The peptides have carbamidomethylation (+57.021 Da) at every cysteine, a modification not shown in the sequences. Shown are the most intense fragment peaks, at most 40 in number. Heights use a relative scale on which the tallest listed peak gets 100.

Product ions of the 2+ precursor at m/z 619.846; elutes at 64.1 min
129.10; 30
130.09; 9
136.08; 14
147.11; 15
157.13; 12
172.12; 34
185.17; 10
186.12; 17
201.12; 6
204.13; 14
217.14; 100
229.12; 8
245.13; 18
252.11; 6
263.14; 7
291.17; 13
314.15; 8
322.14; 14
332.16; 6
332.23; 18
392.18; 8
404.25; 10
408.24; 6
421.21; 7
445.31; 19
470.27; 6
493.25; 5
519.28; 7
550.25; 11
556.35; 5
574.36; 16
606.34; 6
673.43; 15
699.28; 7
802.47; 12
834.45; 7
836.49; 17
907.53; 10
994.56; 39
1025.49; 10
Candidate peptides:
1. MLSAYVEIGKK - 0.50
2. MLSAYVELGKK - 0.50
Mass alone cannot separate the I and L versions.
Observed mass: 1237.677 Da
Matched peaks for the first candidate: 129.10: y1-H2O, 130.09: y1-NH3, 136.08: Y immonium, 147.11: y1, 186.12: internal GK, 201.12: internal LS, 217.14: a2, 229.12: internal VE, 245.13: b2, 263.14: internal YV, 314.15: b3-H2O, 322.14: internal SAY, 332.16: b3, 332.23: y3, 392.18: internal YVE, 421.21: internal SAYV, 445.31: y4, 556.35: y5-H2O, 574.36: y5, 673.43: y6, 836.49: y7, 907.53: y8, 994.56: y9
Probable co-eluting peptide: AINHGLIDLSGK [z=2] - 204.13: y2, 291.17: y3, 404.25: y4, 493.25: b5, 519.28: y5, 606.34: b6, 802.47: y8, 834.45: b8

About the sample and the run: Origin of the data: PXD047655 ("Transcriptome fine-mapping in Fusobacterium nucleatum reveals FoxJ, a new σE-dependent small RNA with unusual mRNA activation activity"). Derived from Fusobacterium nucleatum subsp. nucleatum ATCC 23726. Sample details: strain: ATCC 23726; material: cells; genome: NZ_CP028109.1. The proteins had been digested by trypsin. Data were collected with HCD fragmentation on Orbitrap Fusion.